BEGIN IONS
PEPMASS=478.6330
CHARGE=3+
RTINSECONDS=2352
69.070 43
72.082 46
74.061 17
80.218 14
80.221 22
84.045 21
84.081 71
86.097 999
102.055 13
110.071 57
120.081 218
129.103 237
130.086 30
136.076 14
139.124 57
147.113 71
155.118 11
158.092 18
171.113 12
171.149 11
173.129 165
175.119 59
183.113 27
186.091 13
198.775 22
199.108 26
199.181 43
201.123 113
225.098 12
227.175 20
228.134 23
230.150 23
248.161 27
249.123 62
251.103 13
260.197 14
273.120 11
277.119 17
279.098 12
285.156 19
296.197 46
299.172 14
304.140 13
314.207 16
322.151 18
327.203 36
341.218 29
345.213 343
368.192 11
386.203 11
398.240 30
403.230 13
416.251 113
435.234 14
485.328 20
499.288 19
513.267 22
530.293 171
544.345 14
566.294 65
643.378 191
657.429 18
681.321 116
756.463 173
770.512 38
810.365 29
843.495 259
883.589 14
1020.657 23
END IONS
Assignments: {"74.06": "y1^2", "84.08": "imm. K-NH3", "86.10": "imm. L/I", "110.07": "imm. H", "129.10": "y1-H2O", "130.09": "y1-NH3", "147.11": "y1", "199.11": "b4-NH3^2", "230.15": "b2", "260.20": "y2", "285.16": "int. ING", "304.14": "int. PSH-H2O", "322.15": "int. PSH", "327.20": "b3", "341.22": "int. IIN", "398.24": "int. IING", "435.23": "int. PSHI", "544.35": "y5", "657.43": "y6", "770.51": "y7", "883.59": "y8", "1020.66": "y9"}
Putative IDs:
* TKPSHIIINGLLK	99%
Error: +0.4 ppm
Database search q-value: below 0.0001
Protein: Nitrogen fixation protein (FUT82_15470, A0A0B7GZ60)
Protein positions: 308-320
Residues whose order the peaks leave open: T1-K2, N9-L11
Probably co-isolated: ISLINAPTK, 2+, precursor 478.79. Ions: b2 201.12, y2 248.16, b3 314.21, y3 345.21, y4 416.25, y5 530.29, y6 643.38, y7 756.46, y8 843.50

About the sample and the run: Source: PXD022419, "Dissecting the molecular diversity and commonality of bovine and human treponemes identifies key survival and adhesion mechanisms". Experimental condition: organism: Treponema phagedenis; material: cell pellet. Protease used: trypsin. Measurements were performed with Q Exactive as the instrument.